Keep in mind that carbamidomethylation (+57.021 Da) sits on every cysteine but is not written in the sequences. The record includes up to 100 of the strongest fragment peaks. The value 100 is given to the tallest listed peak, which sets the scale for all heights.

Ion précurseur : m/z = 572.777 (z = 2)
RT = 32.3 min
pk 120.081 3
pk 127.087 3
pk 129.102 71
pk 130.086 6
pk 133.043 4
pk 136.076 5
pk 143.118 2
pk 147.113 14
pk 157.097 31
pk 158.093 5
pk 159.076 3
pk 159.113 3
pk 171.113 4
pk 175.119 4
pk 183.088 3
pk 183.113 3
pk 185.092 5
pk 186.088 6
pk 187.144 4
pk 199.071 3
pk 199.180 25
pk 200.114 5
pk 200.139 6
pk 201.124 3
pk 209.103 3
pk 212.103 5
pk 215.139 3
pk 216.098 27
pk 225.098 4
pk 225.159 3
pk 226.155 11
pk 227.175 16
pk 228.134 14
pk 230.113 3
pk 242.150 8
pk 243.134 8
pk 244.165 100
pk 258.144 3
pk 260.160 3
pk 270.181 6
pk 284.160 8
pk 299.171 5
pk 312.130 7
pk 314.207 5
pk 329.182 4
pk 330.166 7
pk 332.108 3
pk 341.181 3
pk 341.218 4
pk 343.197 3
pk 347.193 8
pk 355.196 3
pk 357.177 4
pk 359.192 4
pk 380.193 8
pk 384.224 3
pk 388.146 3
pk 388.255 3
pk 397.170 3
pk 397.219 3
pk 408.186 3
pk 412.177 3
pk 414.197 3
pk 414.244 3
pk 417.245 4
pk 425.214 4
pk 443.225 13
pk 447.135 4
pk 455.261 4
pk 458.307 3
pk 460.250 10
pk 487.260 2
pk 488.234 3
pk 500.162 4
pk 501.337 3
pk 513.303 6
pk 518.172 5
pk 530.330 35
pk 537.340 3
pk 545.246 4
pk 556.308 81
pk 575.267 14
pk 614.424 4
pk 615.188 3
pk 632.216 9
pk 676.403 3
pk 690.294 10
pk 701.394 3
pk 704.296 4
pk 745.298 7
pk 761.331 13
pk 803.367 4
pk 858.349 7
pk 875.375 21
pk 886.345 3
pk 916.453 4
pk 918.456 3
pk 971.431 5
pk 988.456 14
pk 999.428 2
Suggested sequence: (+43.01)-IINADSEDPK, very strong, 99%
Molecular formula: C47H77N13O20
From protein: 26S proteasome regulatory subunit 7 (PSMC2, P35998)
Residues: 101-110
Protein's organism: Homo sapiens
Precursor neutral mass: 1143.539 Da
Order not fixed by the main ion series: none
Peak identities:
- y2, 244.165
- a1, 129.102
- b1, 157.097
- y8, 875.375
- y9, 988.456
- y5, 575.267
- y1, 147.113
- y7, 761.331
- y2-H2O, 226.155
- y6, 690.294
- y8-NH3, 858.349
- y1-NH3, 130.086
- b2, 270.181
- y9-NH3, 971.431
- internal INA, 299.171
- y3, 359.192
- internal DSED, 447.135
- b4, 455.261
- y3-H2O, 341.181
- internal INAD, 414.197
- y4, 488.234
- b3, 384.224
- internal DSE, 332.108
- internal NADS, 388.146

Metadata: Sample source (organism): Homo sapiens. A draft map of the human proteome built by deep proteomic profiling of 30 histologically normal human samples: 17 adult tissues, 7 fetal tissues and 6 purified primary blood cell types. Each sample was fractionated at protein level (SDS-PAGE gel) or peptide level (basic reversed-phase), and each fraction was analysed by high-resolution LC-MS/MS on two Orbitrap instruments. Sample details: clinical group: histologically normal; time: adult; material: monocytes; extract: basic reversed-phase peptide fractionation; method: basic reversed-phase fractionation, LTQ Orbitrap Elite; fraction: 14. Proteolysis: trypsin. The data were collected using HCD fragmentation.